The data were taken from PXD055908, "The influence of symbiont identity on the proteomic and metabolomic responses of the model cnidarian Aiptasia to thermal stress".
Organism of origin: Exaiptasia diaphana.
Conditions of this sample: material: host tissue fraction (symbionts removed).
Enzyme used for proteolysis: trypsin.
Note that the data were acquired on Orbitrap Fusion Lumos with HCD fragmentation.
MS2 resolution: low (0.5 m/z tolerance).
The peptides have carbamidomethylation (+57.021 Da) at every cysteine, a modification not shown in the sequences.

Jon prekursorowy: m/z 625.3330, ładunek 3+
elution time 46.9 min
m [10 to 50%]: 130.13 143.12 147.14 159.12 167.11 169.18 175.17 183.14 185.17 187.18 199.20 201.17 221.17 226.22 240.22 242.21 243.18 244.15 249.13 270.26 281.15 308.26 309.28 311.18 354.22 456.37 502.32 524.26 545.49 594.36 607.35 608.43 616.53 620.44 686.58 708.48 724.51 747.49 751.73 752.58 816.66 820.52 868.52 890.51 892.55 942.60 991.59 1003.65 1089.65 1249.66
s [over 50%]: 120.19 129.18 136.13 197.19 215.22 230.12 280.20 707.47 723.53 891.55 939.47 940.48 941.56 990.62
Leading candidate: EIEGPVCVVAISGPYRK (0.99)
Mods: only the fixed ones | Precursor mass error: +0.2 ppm | Intensity explained: 36% | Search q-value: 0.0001 | Protein match: GB1/RHD3-type G domain-containing protein (A0A913Y4C6) | Protein positions: 49-65 | Organism: Exaiptasia diaphana | Order not fixed by the main ion series: E1-I2, P5-V6, G13-R16
Assigned peaks:
129.18: y1-H2O
136.13: Imm-Y
147.14: y1
215.22: a2
354.22: b3-H2O or y6++
545.49: y10++
607.35: b6-H2O
616.53: y11-H2O++
620.44: y5
707.47: y6
723.53: y13++
751.73: y14++
816.66: y15++
820.52: y7
891.55: y8
892.55: y8 13C
990.62: y9
991.59: y9 13C
1089.65: y10
1249.66: y11